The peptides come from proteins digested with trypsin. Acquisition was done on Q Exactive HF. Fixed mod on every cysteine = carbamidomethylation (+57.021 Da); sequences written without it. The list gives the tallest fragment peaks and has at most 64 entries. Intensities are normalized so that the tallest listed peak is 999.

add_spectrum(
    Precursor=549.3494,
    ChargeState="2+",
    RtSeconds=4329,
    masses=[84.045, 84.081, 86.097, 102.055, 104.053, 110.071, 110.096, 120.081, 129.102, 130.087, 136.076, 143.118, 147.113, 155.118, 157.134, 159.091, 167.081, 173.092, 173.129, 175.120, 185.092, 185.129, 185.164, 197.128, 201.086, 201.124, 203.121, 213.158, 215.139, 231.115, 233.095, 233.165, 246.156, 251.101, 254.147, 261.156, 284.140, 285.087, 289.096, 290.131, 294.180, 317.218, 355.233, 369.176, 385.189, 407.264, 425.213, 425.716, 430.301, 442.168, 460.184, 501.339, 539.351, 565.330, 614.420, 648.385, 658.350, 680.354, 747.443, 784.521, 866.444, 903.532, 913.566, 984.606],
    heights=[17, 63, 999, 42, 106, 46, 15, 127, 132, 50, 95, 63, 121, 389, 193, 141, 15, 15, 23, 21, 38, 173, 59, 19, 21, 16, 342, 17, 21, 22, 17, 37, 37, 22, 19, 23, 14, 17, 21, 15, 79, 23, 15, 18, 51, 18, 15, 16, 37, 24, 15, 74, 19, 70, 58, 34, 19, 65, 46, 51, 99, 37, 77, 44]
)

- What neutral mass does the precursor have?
  A neutral mass of 1096.684 Da follows from (m/z − 1.00728) × 2.

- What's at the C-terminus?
  Lysine [K].

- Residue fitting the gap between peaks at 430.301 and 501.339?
  The gap equals 71.038 and corresponds to alanine (A), which has a residue mass of 71.037.

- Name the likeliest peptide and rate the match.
  IAEGLIALAVK [0.99]

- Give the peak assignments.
  - Imm-E-18, 84.045
- Imm-K-17, 84.081
- Imm-L/I, 86.097
- Imm-E, 102.055
- y1-18, 129.102
- y1-17, 130.087
- y1, 147.113
- a2, 157.134
- internal AE-28, 173.092
- b2, 185.129
- internal AE, 201.086
- y3, 317.218
- internal GLIA, 355.233
- y4, 430.301
- y5, 501.339
- y6, 614.420
- y8, 784.521
- y9, 913.566
- y10, 984.606

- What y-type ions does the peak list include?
  y1, y3, y4, y5, y6, y8, y9 and y10.

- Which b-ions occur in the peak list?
  b2.

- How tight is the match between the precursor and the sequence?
  That is an error of -1.2 ppm, since the calculated m/z is 549.3501.